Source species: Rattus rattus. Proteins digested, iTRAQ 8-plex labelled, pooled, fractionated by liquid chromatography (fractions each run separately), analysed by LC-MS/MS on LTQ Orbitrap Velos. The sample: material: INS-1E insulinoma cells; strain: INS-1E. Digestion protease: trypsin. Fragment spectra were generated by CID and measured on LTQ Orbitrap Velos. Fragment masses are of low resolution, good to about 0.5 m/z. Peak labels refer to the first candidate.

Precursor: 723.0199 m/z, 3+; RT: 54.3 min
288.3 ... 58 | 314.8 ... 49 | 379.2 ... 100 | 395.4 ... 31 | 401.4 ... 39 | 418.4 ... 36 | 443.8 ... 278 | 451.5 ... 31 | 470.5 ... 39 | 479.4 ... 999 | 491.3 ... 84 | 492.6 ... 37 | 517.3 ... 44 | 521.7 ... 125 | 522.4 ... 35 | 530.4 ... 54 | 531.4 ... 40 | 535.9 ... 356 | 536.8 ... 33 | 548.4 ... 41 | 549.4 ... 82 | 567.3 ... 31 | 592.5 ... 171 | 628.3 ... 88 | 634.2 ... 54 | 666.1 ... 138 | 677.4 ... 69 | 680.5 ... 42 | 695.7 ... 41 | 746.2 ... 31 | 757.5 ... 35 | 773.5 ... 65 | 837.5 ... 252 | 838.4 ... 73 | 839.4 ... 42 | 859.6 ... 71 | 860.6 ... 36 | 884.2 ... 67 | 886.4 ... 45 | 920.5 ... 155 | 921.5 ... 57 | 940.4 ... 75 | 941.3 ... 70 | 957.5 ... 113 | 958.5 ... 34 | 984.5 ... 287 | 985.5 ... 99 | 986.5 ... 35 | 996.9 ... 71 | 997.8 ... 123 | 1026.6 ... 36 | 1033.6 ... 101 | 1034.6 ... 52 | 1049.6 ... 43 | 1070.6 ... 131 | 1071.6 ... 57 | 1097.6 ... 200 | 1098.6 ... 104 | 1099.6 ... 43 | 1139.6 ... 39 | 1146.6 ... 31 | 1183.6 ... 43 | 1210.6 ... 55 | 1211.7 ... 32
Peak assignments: y2 288.3 | y3 401.4 | y4 530.4 | y5 677.4 | y6 837.5 | y7 984.5 | y8 1097.6 | y8++ 549.4 | y9 1210.6 | b2 491.3 | b3 628.3 | b3++ 314.8 | b4 757.5 | b4++ 379.2 | b5 886.4 | b5++ 443.8 | b6 957.5 | b6++ 479.4 | b7 1070.6 | b7++ 535.9 | b8++ 592.5 | b9++ 666.1 | y6 isotope 838.4 | b6 isotope 958.5 | y7 isotope 985.5 | b7 isotope 1071.6 | y8 isotope 1098.6 | y9 isotope 1211.7
First choice: (itraq8)-GEHEEAILM(ox)C(cam)M(ox)EIIR
P(correct): 0.99
Competing matches: n/a
Formula: C83[13C]7H151N24[15N]O30S3
Explained intensity: 68%
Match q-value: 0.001
Measured neutral mass: 2166.038 Da
Order taken from the database: G1-E2, I14-R15